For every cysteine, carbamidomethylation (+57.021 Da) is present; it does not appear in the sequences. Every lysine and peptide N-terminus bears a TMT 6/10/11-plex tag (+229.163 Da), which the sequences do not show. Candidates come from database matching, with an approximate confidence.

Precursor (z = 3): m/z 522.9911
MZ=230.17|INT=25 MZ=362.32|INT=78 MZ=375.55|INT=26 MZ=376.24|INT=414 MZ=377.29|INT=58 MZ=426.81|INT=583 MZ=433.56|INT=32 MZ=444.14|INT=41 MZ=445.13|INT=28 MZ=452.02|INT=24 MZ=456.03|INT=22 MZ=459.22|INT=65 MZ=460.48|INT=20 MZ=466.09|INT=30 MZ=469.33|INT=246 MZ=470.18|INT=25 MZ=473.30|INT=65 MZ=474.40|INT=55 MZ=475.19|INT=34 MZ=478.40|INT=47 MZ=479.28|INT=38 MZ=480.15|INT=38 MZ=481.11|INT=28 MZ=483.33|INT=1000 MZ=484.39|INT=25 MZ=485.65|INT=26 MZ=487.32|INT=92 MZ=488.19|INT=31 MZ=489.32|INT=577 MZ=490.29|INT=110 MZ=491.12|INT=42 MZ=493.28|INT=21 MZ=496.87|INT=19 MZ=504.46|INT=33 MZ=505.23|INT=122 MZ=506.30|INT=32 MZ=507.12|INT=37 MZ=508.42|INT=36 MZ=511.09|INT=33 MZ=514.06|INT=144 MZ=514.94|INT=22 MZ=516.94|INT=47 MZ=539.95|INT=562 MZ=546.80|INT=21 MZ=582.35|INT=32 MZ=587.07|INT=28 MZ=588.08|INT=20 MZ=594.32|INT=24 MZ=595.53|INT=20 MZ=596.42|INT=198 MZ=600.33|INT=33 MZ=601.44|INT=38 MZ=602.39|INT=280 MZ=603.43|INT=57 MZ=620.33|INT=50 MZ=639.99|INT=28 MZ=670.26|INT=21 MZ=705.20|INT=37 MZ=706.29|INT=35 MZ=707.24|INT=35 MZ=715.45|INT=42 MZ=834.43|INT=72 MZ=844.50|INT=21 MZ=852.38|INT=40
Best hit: NHLEEILIK [99%]
Modifications: only the fixed ones
Elemental formula: C66[13C]8H125N15[15N]2O19
Calculated mass: 1565.9547 Da
Intensity explained: 66%
Backbone bonds with an ion: 6 of 8
Source protein: HEAT repeat-containing protein 1 (Heatr1, G3X9B1)
Location: 377-385
Organism: Mus musculus
Assignments: y1 = 376.24, y2 = 489.32, y3 = 602.39, y4 = 715.45, y5 = 844.50, y6++ = 487.32, b3 = 594.32, b5 = 852.38, b5++ = 426.81, b6++ = 483.33, b7++ = 539.95, b8++ = 596.42, y1 13C = 377.29, y2 13C = 490.29, y3 13C = 603.43

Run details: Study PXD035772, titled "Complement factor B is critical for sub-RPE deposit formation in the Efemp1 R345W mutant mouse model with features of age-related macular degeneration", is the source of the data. In terms of species, the sample is from Mus musculus. The digestion used trypsin. Acquisition: CID on Orbitrap Fusion Lumos. Expect fragment mass errors of up to 0.5 m/z.